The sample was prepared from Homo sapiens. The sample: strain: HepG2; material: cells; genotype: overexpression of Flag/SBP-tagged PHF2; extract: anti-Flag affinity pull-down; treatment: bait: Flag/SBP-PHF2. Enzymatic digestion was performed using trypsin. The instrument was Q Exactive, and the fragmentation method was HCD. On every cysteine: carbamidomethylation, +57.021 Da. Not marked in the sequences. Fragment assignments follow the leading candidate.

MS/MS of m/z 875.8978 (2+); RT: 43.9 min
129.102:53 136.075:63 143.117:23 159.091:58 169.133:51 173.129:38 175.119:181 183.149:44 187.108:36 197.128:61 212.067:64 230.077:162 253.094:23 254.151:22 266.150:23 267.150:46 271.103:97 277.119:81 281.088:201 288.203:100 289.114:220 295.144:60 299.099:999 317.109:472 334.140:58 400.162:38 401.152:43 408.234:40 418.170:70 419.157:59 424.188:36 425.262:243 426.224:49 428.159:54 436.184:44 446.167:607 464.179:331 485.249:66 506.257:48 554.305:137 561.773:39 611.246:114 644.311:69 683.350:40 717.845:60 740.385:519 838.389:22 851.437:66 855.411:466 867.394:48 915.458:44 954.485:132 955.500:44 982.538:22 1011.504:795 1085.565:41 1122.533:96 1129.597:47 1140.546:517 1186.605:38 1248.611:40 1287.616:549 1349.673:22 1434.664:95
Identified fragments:
- b3-H2O, 299.099
- y8, 1011.504
- b4-H2O, 446.167
- y10, 1287.616
- y5, 740.385
- y9, 1140.546
- b3, 317.109
- y6, 855.411
- b4, 464.179
- y3, 425.262
- a3, 289.114
- y1, 175.119
- b2, 230.077
- y4, 554.305
- y7, 954.485
- b5, 611.246
- y2, 288.203
- y9-H2O, 1122.533
- int(FE), 277.119
- y10++, 644.311
- b2-H2O, 212.067
- int(FF), 295.144
- y11++, 717.845
- int(FEG), 334.140
- imm W, 159.091
- y8++, 506.257
- int(FF-CO), 267.150
- a4, 436.184
- y3-NH3, 408.234
- y9-H2O++, 561.773
- int(FFE), 424.188
- y6-NH3, 838.389
Top candidate: (fo)-SNSFFEGVDWEHIR [very likely]
PTMs: formylation on the N-terminus
Theoretical neutral mass: 1749.7747 Da
Precursor mass error: +3.6 ppm
Matched intensity: 82%
Backbone bonds with an ion: 12 of 13
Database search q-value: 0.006
From protein: Serine/threonine-protein kinase 38 (STK38, Q15208)
Position in protein: 378-391
Species: Homo sapiens
Observed mass: 1749.781 Da